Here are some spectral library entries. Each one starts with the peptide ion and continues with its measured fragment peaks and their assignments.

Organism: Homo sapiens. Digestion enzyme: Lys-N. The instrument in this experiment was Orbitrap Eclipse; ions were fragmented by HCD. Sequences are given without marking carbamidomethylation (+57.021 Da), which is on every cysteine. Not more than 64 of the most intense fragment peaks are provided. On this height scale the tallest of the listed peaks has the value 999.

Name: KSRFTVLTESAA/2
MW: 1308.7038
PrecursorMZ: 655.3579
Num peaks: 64
129.102 749
131.081 229 internal SA-CO
159.076 622 internal SA
161.092 460 y2
197.129 113 internal LT-H2O
199.071 96
203.103 138 internal TE-CO
215.139 109 internal LT
229.032 116
231.097 259 internal TE
248.124 216 y3
270.109 110
300.116 147 internal TES-H2O
318.129 199 internal TES
346.215 102
371.155 86
402.757 183
410.738 70
416.756 304 b7++
449.761 94
458.273 272 b8-H2O++
467.279 384 b8++
501.787 81
509.781 99
517.800 129
522.793 314 b9-H2O++
531.799 500 b9++
544.805 80
545.298 70
552.303 89
553.299 73
557.306 200
561.321 150
566.311 941 b10-H2O++
575.315 626 b10++
587.829 112
588.328 133
592.824 81
593.325 99
597.341 100
601.830 286 b11-H2O++
610.840 221 b11++
611.331 172
620.347 106 b5
646.351 112 prec-H2O++
691.423 168 a6
719.419 512 b6
804.505 191 a7
806.448 87
815.484 84
820.471 90
832.503 999 b7
859.469 102
889.533 161
905.557 105 a8
915.538 322 b8-H2O
933.548 391 b8
1018.554 107
1034.591 242 a9
1062.594 840 b9
1121.630 156 a10
1131.615 324 b10-H2O
1149.625 233 b10
1181.614 86 y11
Estimated confidence: 99%

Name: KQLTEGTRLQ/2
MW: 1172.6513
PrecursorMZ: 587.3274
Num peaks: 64
129.102 540
136.076 119
147.076 42 y1
193.098 31
197.165 56
205.096 45
214.154 34
222.123 66
229.027 32
239.150 165 b2-H2O
240.133 178 b2-NH3
242.151 38 y2-H2O
257.160 118 b2
258.144 43
262.640 55
266.125 46
275.125 40
334.152 53
334.652 68
352.236 39 b3-H2O
353.218 36 b3-NH3
370.245 65 b3
406.178 47
406.678 48
407.180 49
412.233 73
415.211 68
457.756 43 b8++
473.712 60
474.203 76
474.713 77
514.282 89 y9-H2O++
549.290 49
552.267 73
552.734 62
553.237 101
569.815 58
570.308 46
571.284 40
574.329 254 y5
575.341 32
578.326 71 prec-H2O++
578.817 173 prec-NH3++
580.941 37
667.296 71
668.293 88
703.372 210 y6
783.404 43
786.410 41 y7-H2O
804.419 599 y7
812.353 48
815.872 35
899.490 32 y8-H2O
917.266 35
917.503 999 y8
1027.555 53 y9-H2O
1028.538 149 y9-NH3
1045.563 457 y9
1055.554 30
1056.541 34
1104.461 56
1105.461 66
1209.552 47
1210.536 44
Estimated confidence: 90%

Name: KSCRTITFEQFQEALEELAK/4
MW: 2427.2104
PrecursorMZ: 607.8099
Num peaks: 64
120.081 999 F immonium
129.066 51
129.102 157 y1-H2O
147.113 80 y1
157.133 45 internal AL-CO
165.102 64
185.128 40 internal AL
218.150 109 y2
229.034 42
231.113 43
240.099 44 internal EQ-H2O
241.081 89
243.134 48 internal LE
258.107 70 internal EQ
259.087 42
276.134 79 internal QF
331.233 89 y3
372.176 87 internal LEE
405.177 48 internal FEQ
424.227 62 b7++
425.202 48
443.211 84 internal EALE
460.277 107 y4
483.762 61
488.752 40 b8-H2O++
497.759 231 b8++
506.767 53 y9-H2O++
548.283 46
553.279 70 b9-H2O++
553.773 49 b9-NH3++
554.252 44
556.297 44
562.281 467 b9++
570.794 303
589.318 314 y5
612.311 94
617.305 108 b10-H2O++
617.800 187 b10-NH3++
626.310 915 b10++
677.334 79
685.844 104
690.839 48 b11-H2O++
691.339 94
691.827 42
699.844 206 b11++
702.402 356 y6
708.355 55
708.858 57 y12-H2O++
746.399 72 b6
763.873 102 b12++
773.439 375 y7
819.881 48 b13-NH3++
828.396 62 b13++
828.895 76 b13++ isotope
829.414 49
847.438 45 b7
884.470 67 y8-H2O
902.482 391 y8
994.507 49 b8
995.493 85
1013.507 130 y9-NH3
1030.539 82 y9
1123.546 153 b9
1251.608 57 b10
Estimated confidence: 99%